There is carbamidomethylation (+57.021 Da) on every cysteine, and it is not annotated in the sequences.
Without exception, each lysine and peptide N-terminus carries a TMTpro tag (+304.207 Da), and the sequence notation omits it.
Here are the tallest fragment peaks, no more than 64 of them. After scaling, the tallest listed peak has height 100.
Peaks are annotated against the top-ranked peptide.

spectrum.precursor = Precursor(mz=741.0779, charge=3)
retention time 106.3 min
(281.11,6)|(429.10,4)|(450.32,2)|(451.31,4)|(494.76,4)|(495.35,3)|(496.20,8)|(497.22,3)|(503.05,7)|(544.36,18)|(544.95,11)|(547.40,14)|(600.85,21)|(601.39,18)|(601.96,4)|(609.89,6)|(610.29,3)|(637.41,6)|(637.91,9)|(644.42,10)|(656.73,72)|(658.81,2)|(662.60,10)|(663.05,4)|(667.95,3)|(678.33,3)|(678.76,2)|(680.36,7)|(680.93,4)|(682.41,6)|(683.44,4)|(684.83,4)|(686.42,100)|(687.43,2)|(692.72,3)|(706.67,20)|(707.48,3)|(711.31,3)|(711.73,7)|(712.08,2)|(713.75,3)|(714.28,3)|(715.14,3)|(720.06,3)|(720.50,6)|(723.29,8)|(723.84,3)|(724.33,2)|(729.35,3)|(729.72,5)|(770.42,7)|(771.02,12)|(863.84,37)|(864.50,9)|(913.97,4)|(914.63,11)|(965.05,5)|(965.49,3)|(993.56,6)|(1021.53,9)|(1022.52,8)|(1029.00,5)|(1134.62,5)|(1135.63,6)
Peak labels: 496.20 (y5) | 682.41 (y6) | 1021.53 (y9) | 1134.62 (y10) | 544.36 (b7 2+) | 600.85 (b8 2+) | 863.84 (b12 2+) | 644.42 (b3-NH3) | 497.22 (y5 iso1) | 683.44 (y6 iso1)
Proposed peptide: ERADLVVLPELWTTGAF
ID confidence: near certain
Modified residues: only the fixed ones | Calculated monoisotopic mass: 2220.2115 Da | Explained intensity: 21% | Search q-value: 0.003 | Protein: N-formylglutamate deformylase (KY5_4140, A0A291QC61) | Position in protein: 34-50 | Species: Streptomyces formicae | Observed mass: 2220.212 Da | Termini: one end was not made by the enzyme

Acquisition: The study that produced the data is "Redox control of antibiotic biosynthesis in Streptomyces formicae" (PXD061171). The sample was prepared from Streptomyces formicae. Experimental condition: material: whole-cell biomass; medium: SFM agar; time: 5 days growth. Protease for the digest: trypsin. Instrument and fragmentation method: Orbitrap Eclipse, CID. MS2 resolution: low (0.5 m/z tolerance).